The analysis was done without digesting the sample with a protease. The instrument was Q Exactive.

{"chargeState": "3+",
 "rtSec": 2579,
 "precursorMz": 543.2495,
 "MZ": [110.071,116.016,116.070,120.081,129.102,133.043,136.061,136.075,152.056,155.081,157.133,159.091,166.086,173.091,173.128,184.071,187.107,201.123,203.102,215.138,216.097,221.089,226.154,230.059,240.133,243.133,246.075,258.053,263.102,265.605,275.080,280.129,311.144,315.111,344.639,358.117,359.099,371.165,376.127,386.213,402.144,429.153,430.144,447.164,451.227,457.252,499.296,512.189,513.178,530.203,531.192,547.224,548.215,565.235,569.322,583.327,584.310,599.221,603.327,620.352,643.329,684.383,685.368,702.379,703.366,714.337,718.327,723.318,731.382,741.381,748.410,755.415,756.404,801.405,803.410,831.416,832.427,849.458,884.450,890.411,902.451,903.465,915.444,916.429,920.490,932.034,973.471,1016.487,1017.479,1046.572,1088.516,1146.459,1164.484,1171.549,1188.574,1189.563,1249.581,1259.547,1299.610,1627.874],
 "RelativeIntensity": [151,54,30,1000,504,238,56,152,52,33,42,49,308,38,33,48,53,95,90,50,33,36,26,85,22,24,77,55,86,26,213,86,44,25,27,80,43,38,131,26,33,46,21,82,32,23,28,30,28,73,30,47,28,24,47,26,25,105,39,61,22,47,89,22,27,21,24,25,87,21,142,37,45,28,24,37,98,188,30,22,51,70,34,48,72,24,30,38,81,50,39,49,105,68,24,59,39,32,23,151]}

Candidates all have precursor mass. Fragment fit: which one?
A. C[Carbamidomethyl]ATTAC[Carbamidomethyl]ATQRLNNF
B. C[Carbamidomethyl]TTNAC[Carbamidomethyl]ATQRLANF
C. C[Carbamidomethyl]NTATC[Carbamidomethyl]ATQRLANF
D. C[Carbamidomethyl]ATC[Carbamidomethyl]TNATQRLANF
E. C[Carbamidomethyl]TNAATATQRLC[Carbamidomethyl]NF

C; C[Carbamidomethyl]NTATC[Carbamidomethyl]ATQRLANF.

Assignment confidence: secure
Ions assigned: 166.086 -> y1, 280.129 -> y2, 620.352 -> y5, 748.410 -> y6, 849.458 -> y7, 920.490 -> y8, 275.080 -> b2, 376.127 -> b3, 447.164 -> b4, 548.215 -> b5, 1164.484 -> b10, 263.102 -> y2-NH3, 603.327 -> y5-NH3, 731.382 -> y6-NH3, 832.427 -> y7-NH3, 903.465 -> y8-NH3, 258.053 -> b2-NH3, 358.117 -> b3-H2O, 359.099 -> b3-NH3, 429.153 -> b4-H2O, 430.144 -> b4-NH3, 530.203 -> b5-H2O, 531.192 -> b5-NH3, 1146.459 -> b10-H2O, 1259.547 -> b11-H2O, 723.318 -> b13-NH3^2, 133.043 -> a1, 155.081 -> internal-TA-H2O, 173.091 -> internal-TA, 216.097 -> internal-NT, 386.213 -> internal-TQR, 457.252 -> internal-ATQR, 499.296 -> internal-TQRL, 120.081 -> Imm-F